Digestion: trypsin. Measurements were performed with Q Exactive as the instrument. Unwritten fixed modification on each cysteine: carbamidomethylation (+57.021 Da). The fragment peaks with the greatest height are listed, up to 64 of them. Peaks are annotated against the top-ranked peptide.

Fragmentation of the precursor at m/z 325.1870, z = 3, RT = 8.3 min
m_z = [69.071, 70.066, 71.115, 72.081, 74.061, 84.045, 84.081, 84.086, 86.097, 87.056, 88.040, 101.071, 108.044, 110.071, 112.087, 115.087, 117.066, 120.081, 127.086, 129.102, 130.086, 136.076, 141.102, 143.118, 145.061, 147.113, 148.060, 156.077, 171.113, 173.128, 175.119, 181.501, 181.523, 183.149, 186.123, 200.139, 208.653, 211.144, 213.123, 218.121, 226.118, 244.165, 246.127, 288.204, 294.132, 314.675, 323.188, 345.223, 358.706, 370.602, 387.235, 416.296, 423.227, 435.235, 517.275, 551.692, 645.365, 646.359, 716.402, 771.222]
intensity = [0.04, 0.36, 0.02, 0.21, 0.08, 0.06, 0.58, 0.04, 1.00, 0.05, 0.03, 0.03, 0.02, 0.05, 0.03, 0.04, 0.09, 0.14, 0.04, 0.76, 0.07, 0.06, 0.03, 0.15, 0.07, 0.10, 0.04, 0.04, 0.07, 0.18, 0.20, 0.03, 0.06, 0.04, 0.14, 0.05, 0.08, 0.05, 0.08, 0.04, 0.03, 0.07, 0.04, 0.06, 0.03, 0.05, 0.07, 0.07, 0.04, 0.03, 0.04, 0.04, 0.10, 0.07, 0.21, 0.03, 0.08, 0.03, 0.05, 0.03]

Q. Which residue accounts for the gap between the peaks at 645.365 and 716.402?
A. Observed difference: 71.037. Matching residue: alanine (A). Residue mass: 71.037.

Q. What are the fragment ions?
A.
72.081,V immonium
84.081,K-NH3 immonium
86.097,L/I immonium
88.040,D immonium
112.087,R-NH3 immonium
117.066,a2
145.061,b2
175.119,y1
314.675,y6-NH3++
323.188,y6++
345.223,y3
358.706,y7++
517.275,y5
645.365,y6
716.402,y7

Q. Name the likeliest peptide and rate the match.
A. SGLAKGDAVR
Confidence in the match: 99%

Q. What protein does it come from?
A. Filamin-A (Flna, Q8BTM8), residues 912 to 921.